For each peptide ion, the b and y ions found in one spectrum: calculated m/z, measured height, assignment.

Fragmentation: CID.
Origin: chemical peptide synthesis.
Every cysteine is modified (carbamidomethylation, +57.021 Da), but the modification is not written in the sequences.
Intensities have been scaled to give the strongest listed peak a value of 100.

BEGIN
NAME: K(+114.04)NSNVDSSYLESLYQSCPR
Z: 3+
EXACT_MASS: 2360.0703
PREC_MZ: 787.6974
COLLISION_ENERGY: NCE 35
272.1717 31 [y2+]
324.1501 1 [y5++]
329.1694 1 [b5++]
357.1881 2 [b2+]
386.6828 1 [b6++]
405.6818 4 [y6++]
432.2024 98 [y3+]
444.2201 2 [b3+]
462.2238 2 [y7++]
505.7398 3 [y8++]
519.2344 65 [y4+]
555.2465 5 [b9++]
558.2631 3 [b4+]
570.2611 3 [y9++]
611.7886 15 [b10++]
626.8032 4 [y10++]
647.2930 55 [y5+]
657.3315 7 [b5+]
676.3099 17 [b11++]
708.3348 3 [y11++]
719.8259 12 [b12++]
751.8508 2 [y12++]
772.3584 6 [b6+]
776.3679 33 [b13++]
795.3669 1 [y13++]
810.3563 100 [y6+]
852.8803 2 [y14++]
857.8996 45 [b14++]
859.3904 14 [b7+]
902.4146 1 [y15++]
921.9288 75 [b15++]
923.4404 30 [y7+]
946.4225 6 [b8+]
959.4360 1 [y16++]
965.4449 61 [b16++]
1002.9520 2 [y17++]
1010.4724 20 [y8+]
1045.4602 84 [b17++]
1059.9735 2 [y18++]
1093.9866 7 [b18++]
1109.4858 7 [b9+]
1139.5150 8 [y9+]
1222.5698 4 [b10+]
1252.5990 2 [y10+]
1351.6124 6 [b11+]
1438.6445 2 [b12+]
1551.7285 2 [b13+]
END

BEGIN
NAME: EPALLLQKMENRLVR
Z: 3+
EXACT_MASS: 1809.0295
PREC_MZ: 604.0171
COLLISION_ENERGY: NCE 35
329.2114 36 [y5++]
393.7327 24 [y6++]
459.2529 8 [y7++]
523.3004 12 [y8++]
587.3297 28 [y9++]
643.8717 100 [y10++]
700.4138 52 [y11++]
756.9557 8 [y12++]
792.4743 28 [y13++]
END

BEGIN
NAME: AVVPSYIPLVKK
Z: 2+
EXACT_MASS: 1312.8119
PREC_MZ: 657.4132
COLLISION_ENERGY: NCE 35
270.1812 3 [b3+]
522.8262 100 [y9++]
572.3604 33 [y10++]
584.4130 8 [y5+]
697.4971 3 [y6+]
730.4134 2 [b7+]
860.5604 3 [y7+]
947.5924 3 [y8+]
1039.6187 2 [b10+]
1044.6451 40 [y9+]
1143.7136 1 [y10+]
END

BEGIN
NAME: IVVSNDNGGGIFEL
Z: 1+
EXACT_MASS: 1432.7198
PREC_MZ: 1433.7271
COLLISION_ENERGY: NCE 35
578.3184 4 [y5+]
628.3301 4 [b6+]
635.3399 3 [y6+]
692.3614 6 [y7+]
742.3730 6 [b7+]
799.3945 5 [b8+]
806.4043 17 [y8+]
856.4159 5 [b9+]
913.4374 12 [b10+]
921.4312 5 [y9+]
1026.5215 63 [b11+]
1035.4741 11 [y10+]
1122.5062 43 [y11+]
1173.5898 40 [b12+]
1221.5746 36 [y12+]
1302.6324 100 [b13+]
1320.6431 5 [y13+]
END

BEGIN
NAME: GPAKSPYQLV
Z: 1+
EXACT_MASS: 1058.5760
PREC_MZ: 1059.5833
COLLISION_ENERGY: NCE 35
354.2136 6 [b4+]
441.2456 9 [b5+]
522.2922 1 [y4+]
619.3450 31 [y5+]
701.3617 8 [b7+]
706.3770 27 [y6+]
829.4203 28 [b8+]
834.4720 27 [y7+]
905.5091 8 [y8+]
942.5043 100 [b9+]
1002.5618 2 [y9+]
END

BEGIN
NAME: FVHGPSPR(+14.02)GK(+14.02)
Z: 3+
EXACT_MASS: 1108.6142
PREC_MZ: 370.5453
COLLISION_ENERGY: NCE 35
109.5786 1 [y2++]
194.6370 2 [y3++]
247.1441 8 [b2+]
335.2057 5 [y6++]
361.6847 4 [b7++]
363.7165 41 [y7++]
384.2030 9 [b3+]
432.2459 100 [y8++]
441.2245 1 [b4+]
481.7802 3 [y9++]
669.4042 2 [y6+]
END

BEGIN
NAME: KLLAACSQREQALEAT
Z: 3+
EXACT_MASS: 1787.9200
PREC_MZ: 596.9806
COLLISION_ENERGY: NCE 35
191.1026 2 [y2+]
320.1452 2 [y3+]
514.7871 1 [b9++]
579.3084 6 [b10++]
643.3377 3 [b11++]
678.8563 16 [b12++]
735.3983 51 [b13++]
799.9196 100 [b14++]
830.9198 1 [y15++]
835.4382 77 [b15++]
END

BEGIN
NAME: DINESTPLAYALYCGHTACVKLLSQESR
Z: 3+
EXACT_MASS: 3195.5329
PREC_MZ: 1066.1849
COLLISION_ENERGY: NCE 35
472.2038 3 [b4+]
606.2842 2 [y5+]
645.8453 1 [y11++]
660.2835 2 [b6+]
696.3692 1 [y12++]
719.3682 1 [y6+]
793.4094 2 [y14++]
832.4523 2 [y7+]
873.4247 6 [y15++]
941.4575 2 [b9+]
954.9564 11 [y16++]
960.5472 2 [y8+]
1011.4984 7 [y17++]
1047.0170 14 [y18++]
1128.5486 20 [y19++]
1164.0671 10 [y20++]
1175.5579 2 [b11+]
1220.6093 3 [y21++]
1269.1356 100 [y22++]
1288.6420 2 [b12+]
1319.6594 28 [y23++]
1339.6512 1 [b24++]
1363.1754 29 [y24++]
1427.6968 9 [y25++]
1468.2019 3 [b26++]
1484.7183 9 [y26++]
END

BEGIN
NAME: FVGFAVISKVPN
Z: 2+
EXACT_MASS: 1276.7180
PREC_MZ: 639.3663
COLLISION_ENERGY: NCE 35
230.1135 31 [y2+]
304.1656 1 [b3+]
329.1819 3 [y3+]
451.2340 2 [b4+]
457.2769 9 [y4+]
516.2979 1 [y10++]
522.2711 5 [b5+]
524.8131 3 [b10++]
544.3090 12 [y5+]
565.8320 2 [y11++]
573.3395 5 [b11++]
621.3395 17 [b6+]
657.3930 12 [y6+]
734.4236 8 [b7+]
756.4614 8 [y7+]
821.4556 5 [b8+]
827.4985 7 [y8+]
949.5505 7 [b9+]
1031.5884 5 [y10+]
1048.6190 100 [b10+]
END

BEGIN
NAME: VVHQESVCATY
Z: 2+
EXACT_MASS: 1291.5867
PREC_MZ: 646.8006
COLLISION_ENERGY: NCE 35
283.1288 26 [y2+]
336.2030 6 [b3+]
354.1660 6 [y3+]
464.2616 2 [b4+]
470.2213 3 [b8++]
505.7398 10 [b9++]
514.1966 33 [y4+]
547.7322 88 [y9++]
556.2637 100 [b10++]
593.3042 9 [b5+]
613.2650 3 [y5+]
680.3362 6 [b6+]
700.2971 2 [y6+]
779.4046 39 [b7+]
939.4353 24 [b8+]
957.3982 1 [y8+]
1010.4724 48 [b9+]
1094.4572 3 [y9+]
1111.5200 14 [b10+]
END

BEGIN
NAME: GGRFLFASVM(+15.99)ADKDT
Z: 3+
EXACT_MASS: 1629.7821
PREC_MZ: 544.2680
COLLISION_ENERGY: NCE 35
235.0925 3 [y2+]
266.1555 6 [b5++]
271.1513 1 [b3+]
339.6897 12 [b6++]
348.6471 3 [y6++]
363.1874 2 [y3+]
375.2083 8 [b7++]
398.1813 7 [y7++]
418.7243 12 [b8++]
441.6973 5 [y8++]
468.2585 37 [b9++]
477.2159 4 [y9++]
478.2144 10 [y4+]
531.3038 20 [b5+]
549.2515 5 [y5+]
577.2948 15 [b11++]
634.8082 18 [b12++]
678.3722 49 [b6+]
680.8263 4 [y12++]
696.2869 22 [y6+]
698.8557 37 [b13++]
749.4093 20 [b7+]
756.3692 100 [b14++]
758.8768 3 [y13++]
787.3876 1 [y14++]
795.3553 1 [y7+]
836.4413 17 [b8+]
882.3873 2 [y8+]
935.5098 10 [b9+]
1268.6093 1 [b12+]
END

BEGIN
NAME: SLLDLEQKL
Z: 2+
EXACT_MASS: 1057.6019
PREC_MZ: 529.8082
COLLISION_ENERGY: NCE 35
201.1234 41 [b2+]
260.1969 18 [y2+]
314.2074 24 [b3+]
315.6947 1 [y5++]
388.2554 13 [y3+]
429.2344 55 [b4+]
464.2609 85 [b8++]
486.2922 7 [y8++]
517.2980 24 [y4+]
542.3184 21 [b5+]
630.3821 20 [y5+]
671.3610 17 [b6+]
745.4091 74 [y6+]
799.4196 41 [b7+]
858.4931 100 [y7+]
927.5146 48 [b8+]
END

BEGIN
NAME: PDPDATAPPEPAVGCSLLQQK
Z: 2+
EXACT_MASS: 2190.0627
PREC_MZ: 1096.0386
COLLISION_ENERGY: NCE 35
425.1667 2 [b4+]
496.2038 2 [b5+]
597.2515 2 [b6+]
668.2886 17 [b7+]
762.3979 15 [y14++]
765.3414 1 [b8+]
883.9589 2 [y17++]
933.4822 6 [y8+]
989.9988 21 [y19++]
991.4367 9 [b10+]
1032.5507 2 [y9+]
1200.6405 16 [y11+]
1258.5950 3 [b13+]
1329.6831 1 [y12+]
1426.7358 6 [y13+]
1523.7887 100 [y14+]
1594.8258 8 [y15+]
1695.8734 3 [y16+]
1766.9105 2 [y17+]
END